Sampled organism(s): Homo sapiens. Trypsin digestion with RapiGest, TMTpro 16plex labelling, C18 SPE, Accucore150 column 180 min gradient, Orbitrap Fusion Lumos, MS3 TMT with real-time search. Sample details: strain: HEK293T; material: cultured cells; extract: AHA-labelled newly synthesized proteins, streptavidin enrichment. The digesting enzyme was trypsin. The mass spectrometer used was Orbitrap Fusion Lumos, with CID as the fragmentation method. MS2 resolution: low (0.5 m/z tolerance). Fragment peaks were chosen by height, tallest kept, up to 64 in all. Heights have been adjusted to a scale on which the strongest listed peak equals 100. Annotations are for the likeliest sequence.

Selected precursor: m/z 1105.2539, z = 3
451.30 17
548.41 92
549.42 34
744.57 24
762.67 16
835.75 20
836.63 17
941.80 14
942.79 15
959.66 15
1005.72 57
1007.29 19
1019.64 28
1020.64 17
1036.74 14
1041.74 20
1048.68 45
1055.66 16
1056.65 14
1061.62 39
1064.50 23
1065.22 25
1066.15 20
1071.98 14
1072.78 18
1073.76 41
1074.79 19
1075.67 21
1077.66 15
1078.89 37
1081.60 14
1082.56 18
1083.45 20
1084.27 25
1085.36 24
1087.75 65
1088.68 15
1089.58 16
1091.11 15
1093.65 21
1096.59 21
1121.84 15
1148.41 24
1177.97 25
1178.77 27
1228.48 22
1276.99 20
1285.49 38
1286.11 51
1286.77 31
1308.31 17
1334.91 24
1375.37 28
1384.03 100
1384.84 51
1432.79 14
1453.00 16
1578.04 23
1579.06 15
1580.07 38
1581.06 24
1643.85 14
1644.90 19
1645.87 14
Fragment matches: y1 451.30 | y4 744.57 | y7 1073.76 | y12 1644.90 | y18++ 1148.41 | b8 1019.64 | b14++ 835.75 | b16++ 941.80 | b20++ 1177.97 | b21++ 1228.48 | b22++ 1286.11 | y7-H2O 1055.66 | y9-NH3 1286.77 | y2 or b3 548.41 | y23++ or b24++ 1384.03 | b8 13C 1020.64 | y7 13C 1074.79 | y12 13C 1645.87
Peptide call: (+304.21)-GSVPLSSSPPATHFPDETEITN(+0.98)PVPK(+304.21) (0.25)
Measured neutral mass: 3312.740 Da